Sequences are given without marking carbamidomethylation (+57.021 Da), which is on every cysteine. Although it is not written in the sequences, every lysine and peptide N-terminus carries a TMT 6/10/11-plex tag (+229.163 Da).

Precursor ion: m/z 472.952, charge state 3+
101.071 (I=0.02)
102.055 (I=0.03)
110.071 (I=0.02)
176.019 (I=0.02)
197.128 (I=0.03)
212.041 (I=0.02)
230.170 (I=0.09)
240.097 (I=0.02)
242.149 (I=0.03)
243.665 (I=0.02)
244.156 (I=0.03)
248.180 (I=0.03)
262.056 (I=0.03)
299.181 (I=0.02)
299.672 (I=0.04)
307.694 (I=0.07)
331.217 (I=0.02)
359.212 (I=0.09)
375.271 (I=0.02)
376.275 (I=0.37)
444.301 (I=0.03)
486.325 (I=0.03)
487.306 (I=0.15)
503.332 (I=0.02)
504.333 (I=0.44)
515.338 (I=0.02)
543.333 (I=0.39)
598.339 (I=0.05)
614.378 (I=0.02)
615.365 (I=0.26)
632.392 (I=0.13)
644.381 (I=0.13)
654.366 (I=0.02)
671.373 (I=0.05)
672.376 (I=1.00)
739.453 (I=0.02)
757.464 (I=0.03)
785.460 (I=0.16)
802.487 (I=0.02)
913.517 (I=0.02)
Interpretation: ELAELQQK [high]
Molecular formula: C57[13C]8H111N13[15N]2O19 | Monoisotopic mass: 1415.8390 Da | Matched intensity: 88% | Bonds covered: 6 of 7 | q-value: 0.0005 | Species: Chaetomium thermophilum | Order not fixed by the main ion series: L2-A3
Peak labels:
101.071 (I=0.02) (immonium Q)
102.055 (I=0.03) (immonium E)
110.071 (I=0.02) (?)
176.019 (I=0.02) (?)
197.128 (I=0.03) (?)
212.041 (I=0.02) (?)
230.170 (I=0.09) (intact tag)
240.097 (I=0.02) (?)
242.149 (I=0.03) (internal LQ)
243.665 (I=0.02) (?)
244.156 (I=0.03) (y2-NH3^2)
248.180 (I=0.03) (?)
262.056 (I=0.03) (?)
299.181 (I=0.02) (?)
299.672 (I=0.04) (?)
307.694 (I=0.07) (?)
331.217 (I=0.02) (a1)
359.212 (I=0.09) (b1)
375.271 (I=0.02) (?)
376.275 (I=0.37) (y1)
444.301 (I=0.03) (a2)
486.325 (I=0.03) (y2-H2O)
487.306 (I=0.15) (y2-NH3)
503.332 (I=0.02) (?)
504.333 (I=0.44) (y2)
515.338 (I=0.02) (a3)
543.333 (I=0.39) (b3)
598.339 (I=0.05) (?)
614.378 (I=0.02) (y3-H2O)
615.365 (I=0.26) (y3-NH3)
632.392 (I=0.13) (y3)
644.381 (I=0.13) (a4)
654.366 (I=0.02) (b4-H2O)
671.373 (I=0.05) (?)
672.376 (I=1.00) (b4)
739.453 (I=0.02) (?)
757.464 (I=0.03) (a5)
785.460 (I=0.16) (b5)
802.487 (I=0.02) (?)
913.517 (I=0.02) (b6)

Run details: Sample from Thermochaetoides thermophila. Conditions of this sample: strain: CGMCC 3.17990; material: mycelium; medium: CCM medium; time: 3 days growth; temperature: 30, 50 and 55 °C mixed in one TMT set; fraction: 13. Peptides were produced with trypsin as the protease. For these measurements the instrument was Q Exactive Plus and fragmentation was done by HCD.